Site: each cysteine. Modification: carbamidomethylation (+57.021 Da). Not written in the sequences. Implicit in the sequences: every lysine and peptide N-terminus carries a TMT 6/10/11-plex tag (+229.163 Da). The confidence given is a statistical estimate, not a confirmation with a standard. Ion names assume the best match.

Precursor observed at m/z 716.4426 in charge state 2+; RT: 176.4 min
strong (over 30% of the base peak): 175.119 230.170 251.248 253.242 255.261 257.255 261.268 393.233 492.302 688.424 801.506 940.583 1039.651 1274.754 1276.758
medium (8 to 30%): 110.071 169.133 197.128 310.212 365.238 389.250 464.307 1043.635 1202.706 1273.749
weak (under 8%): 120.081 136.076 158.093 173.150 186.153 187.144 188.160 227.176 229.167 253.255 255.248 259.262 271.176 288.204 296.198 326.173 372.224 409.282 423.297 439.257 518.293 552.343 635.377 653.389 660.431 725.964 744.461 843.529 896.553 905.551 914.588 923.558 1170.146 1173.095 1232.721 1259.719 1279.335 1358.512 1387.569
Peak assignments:
y1 175.12
y2 288.20
y3 389.25
y4 518.29
y6 744.46
y7 843.53
y8 940.58
y9 1039.65
b1 393.23
b2 492.30
b4 688.42
b5 801.51
b6 914.59
b7 1043.64
y1-NH3 158.09
y2-NH3 271.18
y3-NH3 372.22
y8-NH3 923.56
a1 365.24
a2 464.31
a4 660.43
internal VP-CO 169.13
internal VP 197.13
internal LL 227.18
internal VPV 296.20
internal PVL 310.21
internal VPVL 409.28
internal PVLL 423.30
internal PVLLET 653.39
imm. Y 136.08
cleaved tag 230.17
Ranked matches: {"YVPVLLETLR": "firm"}
Modified residues: only the fixed ones | Elemental formula: C65[13C]4H115N14[15N]O17 | Calculated mass: 1430.8700 Da | Mass error: +0.5 ppm | Bonds covered: 9 of 9 | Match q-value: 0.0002 | Source protein: Dynein heavy chain, axonemal (MGAL_10B063050, A0A8B6DPS1) | Protein's organism: Mytilus galloprovincialis | Residues whose order the peaks leave open: none

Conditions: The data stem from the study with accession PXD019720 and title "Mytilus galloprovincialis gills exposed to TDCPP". Species: Mytilus galloprovincialis. Mediterranean mussels were exposed for 7 and 28 days to seawater (control), an acetone solvent control, or 10 µg/L of the flame retardant TDCPP, and their gill proteomes were compared. Gill protein pools from the six treatments were labelled with TMT 6-plex, with one pool per treatment in each of three multiplexed experiments. Each experiment was split into eight high-pH reversed-phase fractions. Sample details: run type: fraction series; material: gills; mixed conditions: control, solvent control (acetone) and TDCPP 10 µg/L at 7 and 28 days; extract: high pH reversed-phase peptide fraction; fraction: fraction 7. Protein cleavage by trypsin. Run on LTQ Orbitrap Elite.